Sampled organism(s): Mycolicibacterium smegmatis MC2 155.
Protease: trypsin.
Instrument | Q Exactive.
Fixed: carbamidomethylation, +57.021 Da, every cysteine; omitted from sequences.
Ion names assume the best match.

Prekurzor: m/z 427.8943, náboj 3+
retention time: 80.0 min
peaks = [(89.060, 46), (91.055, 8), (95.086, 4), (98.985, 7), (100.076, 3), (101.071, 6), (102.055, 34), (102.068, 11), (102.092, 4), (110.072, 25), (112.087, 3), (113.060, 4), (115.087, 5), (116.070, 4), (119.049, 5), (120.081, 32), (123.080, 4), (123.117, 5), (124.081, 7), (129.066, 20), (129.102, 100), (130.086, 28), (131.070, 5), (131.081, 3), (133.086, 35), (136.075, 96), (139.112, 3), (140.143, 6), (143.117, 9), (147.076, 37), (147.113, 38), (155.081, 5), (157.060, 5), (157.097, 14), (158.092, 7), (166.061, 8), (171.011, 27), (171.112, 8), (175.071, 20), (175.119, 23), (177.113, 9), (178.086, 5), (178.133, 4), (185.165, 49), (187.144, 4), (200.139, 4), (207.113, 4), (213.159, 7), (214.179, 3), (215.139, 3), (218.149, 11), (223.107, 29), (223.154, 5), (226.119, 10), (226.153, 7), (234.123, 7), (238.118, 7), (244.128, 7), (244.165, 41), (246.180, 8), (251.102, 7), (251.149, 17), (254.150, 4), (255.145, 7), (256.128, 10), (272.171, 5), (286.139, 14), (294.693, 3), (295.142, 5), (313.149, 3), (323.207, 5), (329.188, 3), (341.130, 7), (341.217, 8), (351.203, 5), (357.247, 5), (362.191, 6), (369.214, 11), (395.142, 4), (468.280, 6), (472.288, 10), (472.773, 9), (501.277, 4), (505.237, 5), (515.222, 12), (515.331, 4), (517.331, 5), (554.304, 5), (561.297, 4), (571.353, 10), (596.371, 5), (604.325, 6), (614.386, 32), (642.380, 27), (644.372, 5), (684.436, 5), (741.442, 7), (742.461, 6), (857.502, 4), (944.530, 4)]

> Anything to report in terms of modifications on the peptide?
No, none to report.

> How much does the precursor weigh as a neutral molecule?
With 1.00728 as the proton mass, (m/z − 1.00728) × 3 = 1280.661 Da.

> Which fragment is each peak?
| m/z | ion |
|---|---|
| 147.113 | y1+ +K |
| 246.180 | y2+ +V |
| 517.331 | y5+ +GTI |
| 614.386 | y6+ +P |
| 857.502 | y8+ +DK |
| 944.530 | y9+ +S |
| 472.773 | y9++ |
| 554.304 | y10++ +Y |
| 175.071 | b2+ +SS |
| 129.102 | y1-H2O+ |
| 130.086 | y1-NH3+ |
| 596.371 | y6-H2O+ |
| 157.060 | b2-H2O+ |
| 147.076 | a2+ |
| 238.118 | internal PGT-H2O |
| 256.128 | internal PGT |
| 369.214 | internal PGTI |
| 468.280 | internal PGTIV |
| 136.075 | imm Y |

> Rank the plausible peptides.
SSYSDKPGTIVK
Match confidence: secure, 99%

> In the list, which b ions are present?
b2.

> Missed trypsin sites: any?
Missed sites: 0.